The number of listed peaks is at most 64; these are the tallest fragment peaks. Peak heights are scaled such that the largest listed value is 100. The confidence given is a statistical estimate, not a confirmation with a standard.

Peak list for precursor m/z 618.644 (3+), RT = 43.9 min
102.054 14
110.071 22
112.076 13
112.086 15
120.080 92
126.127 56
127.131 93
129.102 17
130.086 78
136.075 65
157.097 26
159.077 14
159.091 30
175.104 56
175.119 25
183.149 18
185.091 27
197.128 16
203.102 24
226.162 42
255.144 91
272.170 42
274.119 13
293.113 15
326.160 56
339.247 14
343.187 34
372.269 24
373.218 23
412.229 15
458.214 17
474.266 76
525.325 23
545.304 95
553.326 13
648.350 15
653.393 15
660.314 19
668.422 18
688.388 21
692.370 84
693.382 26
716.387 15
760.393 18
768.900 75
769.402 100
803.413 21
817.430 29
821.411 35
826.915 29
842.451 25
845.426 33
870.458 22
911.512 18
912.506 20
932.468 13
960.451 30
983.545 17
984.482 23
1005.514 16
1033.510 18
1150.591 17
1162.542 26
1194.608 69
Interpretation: TTDWRPLYEFATTPR
Conf.: very strong, 99%
Calculated mass: 1852.9108 Da | Intensity explained: 60% | Bonds covered: 11 of 14 | Protein: N-acetyltransferase (KCV87_04055, A0A1U9Y7S1) | Residues: 169-183 | Species: Actinosynnema pretiosum | Precursor neutral mass: 1852.910 Da
Marked peaks: Imm-E 102.054 | Imm-R-NH3 112.086 | Imm-F 120.080 | Imm-Y 136.075 | Imm-W 159.091 | a2+ 175.104 | y1+ 175.119 | b2-H2O+ 185.091 | b2+ 203.102 | y2-NH3+ 255.144 | y2+ 272.170 | YE internal 293.113 | WR internal 343.187 | y3+ 373.218 | DWR internal 458.214 | y4+ 474.266 | y5+ 545.304 | WRPL internal 553.326 | b5+ 660.314 | y6+ 692.370 | y12-NH3++ 760.393 | y12++ 768.900 | y12++ isotope 769.402 | y7-H2O+ 803.413 | y7+ 821.411 | a7+ 842.451 | b7+ 870.458 | y8+ 984.482 | a8+ 1005.514 | b8+ 1033.510 | b9+ 1162.542 | y10+ 1194.608

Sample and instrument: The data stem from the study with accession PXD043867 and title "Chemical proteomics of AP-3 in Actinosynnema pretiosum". Species sampled: Actinosynnema pretiosum. Mycelial lysate incubated with probe, UV 365 nm crosslinking, click to biotin-azide, streptavidin enrichment, on-bead trypsin digestion, TMT 126 (dead-YNE) / 127 (QG-YNE) labelling; nanoLC PepMap C18, Orbitrap Fusion Lumos. Sample conditions: strain: ATCC 31280; material: mycelium cell lysate; genotype: wild type; extract: photoaffinity probe pull-down, streptavidin enrichment; tmt mix: dead-YNE control probe (126) and QG-YNE AP-3 probe (127). Proteolysis was carried out with trypsin. Mass spectrometer: Orbitrap Fusion Lumos. Fragmentation method: HCD.